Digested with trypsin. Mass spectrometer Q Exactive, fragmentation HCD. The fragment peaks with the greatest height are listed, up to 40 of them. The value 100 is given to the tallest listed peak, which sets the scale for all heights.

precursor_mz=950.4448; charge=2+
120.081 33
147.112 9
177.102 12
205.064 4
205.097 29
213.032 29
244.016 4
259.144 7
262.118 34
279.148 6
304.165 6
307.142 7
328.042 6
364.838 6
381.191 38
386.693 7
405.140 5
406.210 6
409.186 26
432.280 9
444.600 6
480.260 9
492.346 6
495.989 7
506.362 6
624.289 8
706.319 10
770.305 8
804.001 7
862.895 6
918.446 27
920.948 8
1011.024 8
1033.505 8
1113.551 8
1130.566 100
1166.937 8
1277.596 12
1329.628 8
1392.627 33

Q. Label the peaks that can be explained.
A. imm. F (120.081); y1 (147.112); a2 (177.102); b2 (205.097); b3 (262.118); internal-GFV (304.165); a4 (381.191); b4 (409.186); y4 (432.280); b7-CH4SO (706.319); prec-CH4SO^2 (918.446); y10 (1033.505); y11 (1130.566); y12 (1277.596); y13 (1392.627)

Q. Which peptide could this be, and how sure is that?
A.
  GFGFVDM[Oxidation]PNGTEAETAIK - 99%